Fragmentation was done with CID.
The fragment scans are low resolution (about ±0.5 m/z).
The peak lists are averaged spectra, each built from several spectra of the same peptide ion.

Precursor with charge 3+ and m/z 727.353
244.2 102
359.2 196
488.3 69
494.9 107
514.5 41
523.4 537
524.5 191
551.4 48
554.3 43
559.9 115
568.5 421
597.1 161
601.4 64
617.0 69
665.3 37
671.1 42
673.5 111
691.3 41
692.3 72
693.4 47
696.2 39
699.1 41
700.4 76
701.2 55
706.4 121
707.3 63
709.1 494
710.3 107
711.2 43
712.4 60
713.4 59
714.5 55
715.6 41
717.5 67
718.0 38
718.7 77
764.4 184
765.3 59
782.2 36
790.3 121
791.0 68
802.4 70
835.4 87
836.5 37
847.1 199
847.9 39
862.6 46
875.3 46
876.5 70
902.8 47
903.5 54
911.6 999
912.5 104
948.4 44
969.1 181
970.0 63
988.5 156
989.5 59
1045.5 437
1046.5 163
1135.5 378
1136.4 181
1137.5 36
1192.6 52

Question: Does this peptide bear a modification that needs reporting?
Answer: No, there is none to report.

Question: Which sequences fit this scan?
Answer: ESISCGAFSVPGGHSLYLEAR - 95%

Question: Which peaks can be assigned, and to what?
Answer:
488.3	y4
494.9	y8++
523.4	y9++
568.5	b12++
597.1	b13++
665.3	b14++
709.1	b15++
764.4	y6
802.4	y15++
847.1	b17++
903.5	b18++
988.5	y8
989.5	y8 M+1
1045.5	y9
1046.5	y9 M+1
1135.5	b12
1136.4	b12 M+1
1192.6	b13